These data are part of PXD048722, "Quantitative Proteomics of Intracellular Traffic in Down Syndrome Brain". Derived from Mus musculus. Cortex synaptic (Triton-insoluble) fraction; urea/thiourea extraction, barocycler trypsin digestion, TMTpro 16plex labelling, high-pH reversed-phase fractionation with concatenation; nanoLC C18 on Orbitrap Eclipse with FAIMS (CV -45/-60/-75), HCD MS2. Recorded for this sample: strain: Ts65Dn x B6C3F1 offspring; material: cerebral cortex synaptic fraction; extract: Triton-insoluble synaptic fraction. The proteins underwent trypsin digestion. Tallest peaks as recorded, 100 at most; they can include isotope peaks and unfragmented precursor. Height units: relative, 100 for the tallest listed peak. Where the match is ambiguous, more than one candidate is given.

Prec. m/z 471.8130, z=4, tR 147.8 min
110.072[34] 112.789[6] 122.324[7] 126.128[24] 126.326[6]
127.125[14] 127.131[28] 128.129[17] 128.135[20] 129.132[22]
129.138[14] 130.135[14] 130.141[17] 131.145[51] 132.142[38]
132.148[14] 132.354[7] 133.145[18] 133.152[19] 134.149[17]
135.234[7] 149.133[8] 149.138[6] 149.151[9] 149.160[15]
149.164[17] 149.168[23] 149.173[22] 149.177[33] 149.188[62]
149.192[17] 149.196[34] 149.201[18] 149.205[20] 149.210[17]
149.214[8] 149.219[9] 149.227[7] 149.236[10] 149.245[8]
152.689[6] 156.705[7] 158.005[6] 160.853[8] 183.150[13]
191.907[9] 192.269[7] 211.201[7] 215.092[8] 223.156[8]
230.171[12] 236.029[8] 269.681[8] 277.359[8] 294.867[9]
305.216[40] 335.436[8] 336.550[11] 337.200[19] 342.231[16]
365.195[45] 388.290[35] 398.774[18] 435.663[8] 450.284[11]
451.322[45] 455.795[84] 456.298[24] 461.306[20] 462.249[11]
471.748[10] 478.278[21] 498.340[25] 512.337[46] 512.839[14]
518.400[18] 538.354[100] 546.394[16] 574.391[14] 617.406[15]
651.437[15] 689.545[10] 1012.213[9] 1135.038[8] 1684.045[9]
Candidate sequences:
#1 AGVHIK(tmtpro)LPLLSK(tmtpro) (99%)
PTMs: a TMTpro tag on K6 and a TMTpro tag on K12
Monoisotopic mass: 1883.2217 Da
Bond coverage: 7 of 11
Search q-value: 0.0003
Measured neutral mass: 1883.223 Da
Stretches of unproven order: A1-H4, P8-L9
Assigned peaks: 538.354 [y_2], 455.795 [b_6^2+], 131.145 [tag reporter], 512.337 [b_7^2+], 365.195 [b_4], 451.322 [y_1], 305.216 [intact tag], 132.142 [tag reporter], 110.072 [immonium H], 127.131 [tag reporter], 456.298 [b_6^2+ M+1], 126.128 [tag reporter], 129.132 [tag reporter], 478.278 [b_5], 128.135 [tag reporter], 337.200 [a_4], 133.152 [tag reporter], 133.145 [tag reporter], 128.129 [tag reporter], 130.141 [tag reporter], 134.149 [tag reporter], 617.406 [b_9^2+], 651.437 [y_3], 127.125 [tag reporter], 129.138 [tag reporter], 130.135 [tag reporter], 512.839 [b_7^2+ M+1], 132.148 [tag reporter], 450.284 [a_5], 269.681 [y_2^2+]